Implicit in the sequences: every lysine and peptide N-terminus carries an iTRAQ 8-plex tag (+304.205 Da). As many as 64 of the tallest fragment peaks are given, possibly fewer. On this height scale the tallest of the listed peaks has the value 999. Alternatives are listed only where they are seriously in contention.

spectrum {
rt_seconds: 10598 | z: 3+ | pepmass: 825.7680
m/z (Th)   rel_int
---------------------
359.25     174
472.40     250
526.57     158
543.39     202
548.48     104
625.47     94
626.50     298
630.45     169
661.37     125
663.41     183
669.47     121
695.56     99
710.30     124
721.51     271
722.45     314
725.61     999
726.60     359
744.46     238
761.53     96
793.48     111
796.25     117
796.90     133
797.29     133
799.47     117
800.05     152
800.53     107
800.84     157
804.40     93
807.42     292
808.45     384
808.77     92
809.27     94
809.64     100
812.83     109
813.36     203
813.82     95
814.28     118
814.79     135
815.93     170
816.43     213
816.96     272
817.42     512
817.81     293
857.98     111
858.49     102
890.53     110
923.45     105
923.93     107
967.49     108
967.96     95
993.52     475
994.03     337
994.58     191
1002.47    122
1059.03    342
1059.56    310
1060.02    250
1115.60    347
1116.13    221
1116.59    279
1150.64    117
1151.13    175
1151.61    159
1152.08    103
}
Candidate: GN(+0.98)GPLPLGGSGLMEEMSALLAR [0.80]; or anything else [0.20]
Ions assigned:
y3 359.25
y4 472.40
y5 543.39
y6 630.45
b12++ 663.41
b5 744.46
y7 or y15++ 761.53
b14++ 793.48
y8 890.53
b16++ or y18++ 923.45
b18-H2O++ or b8-H2O 993.52
b18++ or y9-NH3 1002.47
b19++ 1059.03
b20++ 1115.60
y10 1150.64
b21++ 1151.13

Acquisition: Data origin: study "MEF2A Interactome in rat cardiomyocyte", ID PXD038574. The sample under study is from Rattus norvegicus. Digest: trypsin. MS/MS on Orbitrap Fusion, fragmentation by CID. Fragments were measured at unit resolution, so match them within 0.5 m/z.